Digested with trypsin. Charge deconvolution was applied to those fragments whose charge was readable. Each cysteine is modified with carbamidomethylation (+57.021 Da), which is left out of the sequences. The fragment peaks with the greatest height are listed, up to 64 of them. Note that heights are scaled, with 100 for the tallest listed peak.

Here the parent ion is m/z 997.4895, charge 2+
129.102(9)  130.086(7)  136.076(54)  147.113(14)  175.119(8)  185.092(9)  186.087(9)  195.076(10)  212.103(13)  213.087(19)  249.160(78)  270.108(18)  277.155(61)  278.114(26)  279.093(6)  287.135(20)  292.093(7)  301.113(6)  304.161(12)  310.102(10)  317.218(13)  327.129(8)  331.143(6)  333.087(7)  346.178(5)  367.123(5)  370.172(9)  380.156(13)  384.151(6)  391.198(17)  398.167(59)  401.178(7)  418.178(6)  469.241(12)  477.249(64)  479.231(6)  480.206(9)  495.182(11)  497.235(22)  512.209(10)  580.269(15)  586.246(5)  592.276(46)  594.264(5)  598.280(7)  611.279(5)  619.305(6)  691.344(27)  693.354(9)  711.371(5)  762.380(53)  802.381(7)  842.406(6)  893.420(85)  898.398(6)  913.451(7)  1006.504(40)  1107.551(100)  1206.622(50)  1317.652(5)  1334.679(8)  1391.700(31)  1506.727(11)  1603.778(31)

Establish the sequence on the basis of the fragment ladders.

For the precursor at m/z 997.4895 in charge state 2+, the neutral mass is 1992.964 Da.

Here is the y series, read from the C-terminus and starting from water plus a proton (19.018):
y1 147.113: +128.095 = K
y3 317.218: +170.105 = tentatively A + V, or G + L/I, order unknown
y4 477.249: +160.031 = C(+57.02)
y5 592.276: +115.027 = D
y6 691.344: +99.068 = V
y7 762.380: +71.036 = A
y8 893.420: +131.040 = M
y9 1006.504: +113.084 = L/I
y10 1107.551: +101.047 = T
y11 1206.622: +99.071 = V
y12 1334.679: +128.057 = Q
y13 1391.700: +57.021 = G
y14 1506.727: +115.027 = D
y15 1603.778: +97.051 = P
Last y ion to MH+: 390.19 = residues not identified by this step

b series from the N-terminal end, starting value H+ (1.007):
b2 277.155: +276.148 = tentatively L/I + Y, order unknown
b3 391.198: +114.043 = N

These singly charged ions give only part of the sequence: <276.148>NPDGQVTLMAVDC<170.105>K. I and L are not distinguished.

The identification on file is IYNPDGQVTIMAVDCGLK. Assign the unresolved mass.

IY accounts for the 276.148 gap (calc. 276.147).
GL accounts for the 170.105 gap (calc. 170.106).
Whole peptide: calculated 1992.965 Da, measured 1992.964.

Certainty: 99%
Matched peaks:
129.102  y1-18
130.086  y1-17
136.076  imm Y
147.113  y1
185.092  PD-28 internal
186.087  GQ internal
212.103  NP internal
213.087  PD internal
249.160  a2
270.108  PDG internal
277.155  b2
278.114  YN internal
301.113  DGQ internal
317.218  y3
327.129  NPD internal
331.143  CGL internal
333.087  DCG internal
346.178  TIM internal
384.151  NPDG internal
391.198  b3
398.167  PDGQ internal
477.249  y4
497.235  PDGQV internal
586.246  b5-17
592.276  y5
598.280  PDGQVT internal
691.344  y6
762.380  y7
893.420  y8
1006.504  y9
1107.551  y10
1206.622  y11
1317.652  y12-17
1334.679  y12
1391.700  y13
1506.727  y14
1603.778  y15